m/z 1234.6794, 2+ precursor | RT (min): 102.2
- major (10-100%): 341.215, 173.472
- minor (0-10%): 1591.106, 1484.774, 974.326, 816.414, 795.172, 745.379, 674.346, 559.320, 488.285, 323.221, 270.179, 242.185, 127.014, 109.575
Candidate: (+57.02)-IVAFADAAVAPIDFPIAPAFAVPK
Probability correct: 40%
Close rivals: something unlisted, 60%
Precursor neutral mass: 2467.344 Da
Peaks accounted for: 242.19 a2+; 270.18 b2+; 341.22 b3+; 488.29 b4+; 559.32 b5+; 674.35 b6+; 745.38 b7+; 816.41 b8+

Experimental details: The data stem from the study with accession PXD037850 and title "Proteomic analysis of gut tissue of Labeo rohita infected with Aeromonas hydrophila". This one is from Labeo rohita. The sample: material: intestine tissue; treatment: vehicle (PBS injection); time: 48 hours post infection. enzyme=trypsin. The measurements used Orbitrap Fusion as the mass spectrometer and HCD for fragmentation.